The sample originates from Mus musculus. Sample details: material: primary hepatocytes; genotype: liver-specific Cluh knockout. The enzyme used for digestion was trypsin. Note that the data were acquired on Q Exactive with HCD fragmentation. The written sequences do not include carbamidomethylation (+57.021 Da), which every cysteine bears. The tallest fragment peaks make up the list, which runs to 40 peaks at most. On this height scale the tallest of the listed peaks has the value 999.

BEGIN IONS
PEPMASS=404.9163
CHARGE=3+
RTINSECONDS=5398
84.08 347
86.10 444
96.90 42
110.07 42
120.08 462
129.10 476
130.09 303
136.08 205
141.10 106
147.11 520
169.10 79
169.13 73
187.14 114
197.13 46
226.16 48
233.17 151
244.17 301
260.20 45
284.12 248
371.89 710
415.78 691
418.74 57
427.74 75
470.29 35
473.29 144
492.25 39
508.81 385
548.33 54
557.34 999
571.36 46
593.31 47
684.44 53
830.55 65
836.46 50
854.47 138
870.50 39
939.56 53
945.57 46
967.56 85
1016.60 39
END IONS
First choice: VPADIRLTSIK [0.99]
Modifications: none
Monoisotopic mass: 1211.7238 Da
Bonds covered: 6 of 10
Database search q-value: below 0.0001
Protein match: Sarcoplasmic/endoplasmic reticulum calcium ATPase 2 (Atp2a2, O55143)
Species: Mus musculus
Precursor neutral mass: 1211.727 Da
Residues whose order the peaks leave open: I5-S9
Fragment ions: 84.08 -> immonium K-NH3, 86.10 -> immonium L/I, 129.10 -> y1-H2O, 130.09 -> y1-NH3, 141.10 -> internal PA-CO, 147.11 -> y1, 169.10 -> internal PA, 169.13 -> a2, 197.13 -> b2, 260.20 -> y2, 284.12 -> internal PAD, 371.89 -> y10+++, 415.78 -> y7++, 473.29 -> y8++, 508.81 -> y9++, 548.33 -> y10-H2O++, 557.34 -> y10++, 830.55 -> y7, 945.57 -> y8, 1016.60 -> y9